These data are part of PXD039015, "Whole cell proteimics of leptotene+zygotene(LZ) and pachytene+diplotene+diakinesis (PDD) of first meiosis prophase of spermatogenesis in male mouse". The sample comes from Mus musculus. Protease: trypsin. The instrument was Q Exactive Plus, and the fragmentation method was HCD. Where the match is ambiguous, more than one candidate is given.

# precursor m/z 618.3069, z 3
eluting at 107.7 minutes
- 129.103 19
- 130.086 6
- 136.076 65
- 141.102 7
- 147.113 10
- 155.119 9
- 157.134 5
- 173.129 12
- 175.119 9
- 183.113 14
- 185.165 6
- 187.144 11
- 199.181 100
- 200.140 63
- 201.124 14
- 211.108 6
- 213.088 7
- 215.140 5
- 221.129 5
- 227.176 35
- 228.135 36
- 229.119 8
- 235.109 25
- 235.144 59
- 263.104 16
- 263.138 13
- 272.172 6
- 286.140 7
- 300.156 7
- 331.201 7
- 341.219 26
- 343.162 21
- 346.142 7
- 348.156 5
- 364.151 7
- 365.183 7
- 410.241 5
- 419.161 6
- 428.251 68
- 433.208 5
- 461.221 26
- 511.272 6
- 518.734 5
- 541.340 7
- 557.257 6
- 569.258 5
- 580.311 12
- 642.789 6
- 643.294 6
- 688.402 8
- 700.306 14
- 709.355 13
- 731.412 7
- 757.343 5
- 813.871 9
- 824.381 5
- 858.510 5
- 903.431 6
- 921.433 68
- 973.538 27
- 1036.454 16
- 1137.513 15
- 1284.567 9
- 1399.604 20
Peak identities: y1 +K = 147.113, y2 +W[Dioxidation] = 365.183, y4 +SK = 580.311, y5 +E = 709.355, y6 +D = 824.381, y7 +P = 921.433, y7++ = 461.221, y8 +D = 1036.454, y8++ = 518.734, y9 +T = 1137.513, y9++ = 569.258, y10 +F = 1284.567, y10++ = 642.789, y11 +D = 1399.604, y11++ = 700.306, y13++ +NI = 813.871, b2 +LI = 227.176, b3 +N = 341.219, y1-H2O = 129.103, y1-NH3 = 130.086, y2-NH3 = 348.156, y7-H2O = 903.431, a2 = 199.181, internal NID = 343.162, internal DFT-H2O = 346.142, internal DFT = 364.151, internal PDESK = 557.257, y10++ iso1 = 643.294
ID: LINIDFTDPDESKW[Dioxidation]K
Posterior probability: 90%
Mods: dioxidation on W14; Theoretical neutral mass: 1851.8891 Da; Error: +5.3 ppm; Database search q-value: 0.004; Protein match: Prolyl endopeptidase (Prep, Q9QUR6); Order not fixed by the main ion series: S12-K13